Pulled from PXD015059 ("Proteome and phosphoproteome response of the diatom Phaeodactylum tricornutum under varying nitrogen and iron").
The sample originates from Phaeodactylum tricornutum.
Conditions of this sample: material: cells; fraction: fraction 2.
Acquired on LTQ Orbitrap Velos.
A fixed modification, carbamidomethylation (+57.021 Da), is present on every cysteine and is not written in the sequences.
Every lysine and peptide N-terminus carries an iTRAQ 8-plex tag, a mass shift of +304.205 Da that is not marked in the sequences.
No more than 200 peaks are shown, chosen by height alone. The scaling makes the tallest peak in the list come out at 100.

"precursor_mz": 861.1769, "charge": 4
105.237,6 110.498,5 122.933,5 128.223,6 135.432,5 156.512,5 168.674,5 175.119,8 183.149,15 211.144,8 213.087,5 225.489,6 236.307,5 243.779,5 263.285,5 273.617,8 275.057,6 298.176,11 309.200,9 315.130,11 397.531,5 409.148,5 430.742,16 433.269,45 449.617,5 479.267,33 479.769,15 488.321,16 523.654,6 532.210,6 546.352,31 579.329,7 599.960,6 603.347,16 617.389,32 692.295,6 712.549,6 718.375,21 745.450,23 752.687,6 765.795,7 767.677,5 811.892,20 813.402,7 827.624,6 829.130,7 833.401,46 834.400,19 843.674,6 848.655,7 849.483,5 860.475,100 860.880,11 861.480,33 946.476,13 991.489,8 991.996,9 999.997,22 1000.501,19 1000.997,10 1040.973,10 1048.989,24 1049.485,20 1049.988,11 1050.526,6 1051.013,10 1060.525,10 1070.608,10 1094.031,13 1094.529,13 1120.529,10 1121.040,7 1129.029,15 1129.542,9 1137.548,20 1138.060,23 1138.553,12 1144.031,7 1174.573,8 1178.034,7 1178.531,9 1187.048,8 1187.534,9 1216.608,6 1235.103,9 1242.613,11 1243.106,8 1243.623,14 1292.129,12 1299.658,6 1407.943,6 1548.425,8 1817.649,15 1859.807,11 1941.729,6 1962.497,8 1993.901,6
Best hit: QIAQDPLSSTPVRS[Phospho]STTNNNLDDDTVLR
P(correct): 30%
Alternative assignments: QIAQDPLSSTPVRSS[Phospho]TTNNNLDDDTVLR, probability 30%; QIAQDPLSSTPVRSST[Phospho]TNNNLDDDTVLR, probability 20%; QIAQDPLSSTPVRSSTT[Phospho]NNNLDDDTVLR, probability 15%
The doubt is over which residue is modified.
Precursor neutral mass: 3440.678 Da
Ions assigned under the best match: 175.119 (y1); 488.321 (y4); 603.347 (y5); 718.375 (y6); 833.401 (y7); 946.476 (y8); 1060.525 (y9); 1174.573 (y10); 1048.989 (y18²⁺); 433.269 (b1); 546.352 (b2); 617.389 (b3); 745.450 (b4); 1070.608 (b7); 849.483 (b13²⁺); 999.997 (y18-H3PO4²⁺); 1050.526 (y19-H3PO4²⁺); 1094.031 (y20-H3PO4²⁺); 1137.548 (y21-H3PO4²⁺); 1178.034 (y21-NH3²⁺); 1242.613 (y23-H3PO4²⁺); 183.149 (internal-PL-CO); 211.144 (internal-PL); 213.087 (internal-DP); 298.176 (internal-PLS); 315.130 (internal-AQD); 834.400 (y7 13C); 1000.501 (y18-H3PO4²⁺ 13C); 1000.997 (y18-H3PO4²⁺ 13C2); 1049.485 (y18²⁺ 13C); 1049.988 (y18²⁺ 13C2); 1051.013 (y19-H3PO4²⁺ 13C); 1094.529 (y20-H3PO4²⁺ 13C); 1138.060 (y21-H3PO4²⁺ 13C); 1138.553 (y21-H3PO4²⁺ 13C2); 1178.531 (y21-NH3²⁺ 13C); 1243.106 (y23-H3PO4²⁺ 13C); 1243.623 (y23-H3PO4²⁺ 13C2)